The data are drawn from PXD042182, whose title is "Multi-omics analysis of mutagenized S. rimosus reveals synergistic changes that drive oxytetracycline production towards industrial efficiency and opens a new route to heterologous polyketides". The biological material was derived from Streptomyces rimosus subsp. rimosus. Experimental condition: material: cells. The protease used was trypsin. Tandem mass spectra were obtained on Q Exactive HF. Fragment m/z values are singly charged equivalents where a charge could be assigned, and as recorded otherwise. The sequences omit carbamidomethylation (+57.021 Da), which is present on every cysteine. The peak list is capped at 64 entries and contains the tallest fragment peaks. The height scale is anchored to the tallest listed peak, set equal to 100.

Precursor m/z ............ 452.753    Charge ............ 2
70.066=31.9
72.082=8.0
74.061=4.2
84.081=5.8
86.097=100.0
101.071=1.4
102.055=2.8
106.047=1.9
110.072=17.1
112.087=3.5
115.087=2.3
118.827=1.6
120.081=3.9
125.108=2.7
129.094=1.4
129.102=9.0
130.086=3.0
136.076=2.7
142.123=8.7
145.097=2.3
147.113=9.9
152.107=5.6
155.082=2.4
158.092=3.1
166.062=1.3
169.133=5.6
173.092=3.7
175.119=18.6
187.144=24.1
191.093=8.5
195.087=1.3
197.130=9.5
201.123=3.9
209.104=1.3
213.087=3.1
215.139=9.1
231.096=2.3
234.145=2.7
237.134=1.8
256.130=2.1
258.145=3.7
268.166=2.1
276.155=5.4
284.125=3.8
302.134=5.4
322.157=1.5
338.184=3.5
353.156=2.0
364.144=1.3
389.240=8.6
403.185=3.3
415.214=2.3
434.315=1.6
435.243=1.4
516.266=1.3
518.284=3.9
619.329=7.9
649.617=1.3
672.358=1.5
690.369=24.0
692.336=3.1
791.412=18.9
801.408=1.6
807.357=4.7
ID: LTATELEK (0.99)
Modifications: none
Elemental formula: C39H69N9O15
Calculated mass: 903.4913 Da
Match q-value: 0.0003
Protein match: Acetylglutamate kinase (argB, A0ABY3ZAL0)
Taxon: Streptomyces rimosus
Fragment assignments: 74.061 = immonium T, 84.081 = immonium K-17, 86.097 = immonium L/I, 102.055 = immonium E, 129.102 = y1-18, 130.086 = y1-17, 145.097 = int(TA-28), 147.113 = y1, 155.082 = int(TA-18), 173.092 = int(TA), 187.144 = a2, 197.130 = b2-18, 213.087 = int(TE-18), 215.139 = b2, 231.096 = int(TE), 258.145 = y2-18, 268.166 = b3-18, 276.155 = y2, 284.125 = int(ATE-18), 302.134 = int(ATE), 389.240 = y3, 403.185 = int(TATE), 516.266 = b5, 518.284 = y4, 619.329 = y5, 672.358 = y6-18, 690.369 = y6, 791.412 = y7